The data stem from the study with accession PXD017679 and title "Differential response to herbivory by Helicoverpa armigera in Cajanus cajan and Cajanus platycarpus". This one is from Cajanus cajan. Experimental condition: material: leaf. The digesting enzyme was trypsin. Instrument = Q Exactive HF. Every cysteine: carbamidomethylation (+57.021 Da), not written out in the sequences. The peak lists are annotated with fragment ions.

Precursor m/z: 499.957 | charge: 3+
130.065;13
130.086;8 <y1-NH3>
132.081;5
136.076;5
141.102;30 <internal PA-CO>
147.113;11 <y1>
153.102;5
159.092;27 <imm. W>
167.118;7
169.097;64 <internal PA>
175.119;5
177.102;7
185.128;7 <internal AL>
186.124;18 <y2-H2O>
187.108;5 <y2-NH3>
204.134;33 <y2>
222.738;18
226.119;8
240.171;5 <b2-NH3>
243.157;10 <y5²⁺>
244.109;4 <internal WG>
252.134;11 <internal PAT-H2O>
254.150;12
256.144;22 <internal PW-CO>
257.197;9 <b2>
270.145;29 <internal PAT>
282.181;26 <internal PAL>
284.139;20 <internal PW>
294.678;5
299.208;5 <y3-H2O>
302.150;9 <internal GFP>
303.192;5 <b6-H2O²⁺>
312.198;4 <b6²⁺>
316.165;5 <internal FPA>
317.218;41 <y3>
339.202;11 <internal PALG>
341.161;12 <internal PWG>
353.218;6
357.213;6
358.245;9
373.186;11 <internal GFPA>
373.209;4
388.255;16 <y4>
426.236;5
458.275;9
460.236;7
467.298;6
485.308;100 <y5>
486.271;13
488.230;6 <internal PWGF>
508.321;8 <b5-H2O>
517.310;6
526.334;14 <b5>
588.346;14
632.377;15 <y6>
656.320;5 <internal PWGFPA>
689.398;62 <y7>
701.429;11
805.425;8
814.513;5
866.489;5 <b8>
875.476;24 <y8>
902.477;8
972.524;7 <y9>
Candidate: KKPATPWGFPALGK
Reliability: secure, 99%
Other possibilities: -
Monoisotopic mass: 1496.8504 Da
Backbone bonds with an ion: 10 of 13
Measured neutral mass: 1496.849 Da
Order not fixed by the main ion series: P3-T5